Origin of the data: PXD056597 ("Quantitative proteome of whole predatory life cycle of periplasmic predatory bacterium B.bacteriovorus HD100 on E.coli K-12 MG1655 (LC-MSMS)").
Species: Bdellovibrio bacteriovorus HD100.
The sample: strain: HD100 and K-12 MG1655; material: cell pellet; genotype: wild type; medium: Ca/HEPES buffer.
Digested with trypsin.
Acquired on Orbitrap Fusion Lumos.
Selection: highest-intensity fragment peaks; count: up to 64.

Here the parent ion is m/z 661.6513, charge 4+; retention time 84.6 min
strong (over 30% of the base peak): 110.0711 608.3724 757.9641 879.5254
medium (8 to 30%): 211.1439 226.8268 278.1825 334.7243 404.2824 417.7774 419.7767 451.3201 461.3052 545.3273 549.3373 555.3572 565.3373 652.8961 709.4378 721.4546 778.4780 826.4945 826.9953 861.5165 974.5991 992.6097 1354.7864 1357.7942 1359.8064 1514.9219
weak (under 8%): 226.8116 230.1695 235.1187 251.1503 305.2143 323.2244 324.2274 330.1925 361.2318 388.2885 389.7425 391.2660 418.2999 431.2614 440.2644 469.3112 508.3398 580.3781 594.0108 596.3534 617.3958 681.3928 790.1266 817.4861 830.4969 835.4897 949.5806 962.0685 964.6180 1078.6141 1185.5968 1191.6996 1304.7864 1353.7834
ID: (tmtpro)-VGFIGTLHPLLLEDNK(tmtpro)IR
Est. probability: 99%
Modifications: a TMTpro tag on the N-terminus and a TMTpro tag on K16
Calculated monoisotopic mass: 2642.5769 Da
Mass error: -0.3 ppm
Intensity explained: 68%
Cleavages seen: 14 of 17
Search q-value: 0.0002
From protein: Phenylalanine--tRNA ligase beta subunit (pheT, Q6MMJ1)
Protein positions: 676-693
Protein's organism: Bdellovibrio bacteriovorus
Observed mass: 2642.576 Da
Order not shown by the fragments: N15-R18
Matched peaks: {"417.7774": "y4++", "949.5806": "y5+", "1078.6141": "y6+", "1191.6996": "y7+", "596.3534": "y7++", "1304.7864": "y8+", "652.8961": "y8++", "709.4378": "y9++", "1514.9219": "y10+", "757.9641": "y10++", "826.4945": "y11++", "962.0685": "y14++", "404.2824": "b1+", "461.3052": "b2+", "608.3724": "b3+", "721.4546": "b4+", "778.4780": "b5+", "879.5254": "b6+", "992.6097": "b7+", "565.3373": "b8++", "817.4861": "y11-H2O++", "861.5165": "b6-H2O+", "974.5991": "b7-H2O+", "580.3781": "a3+", "964.6180": "a7+", "211.1439": "internal PL", "235.1187": "internal HP", "251.1503": "internal LH", "324.2274": "internal PLL", "110.0711": "imm H", "305.2143": "tag ion", "826.9953": "y11++ isotope"}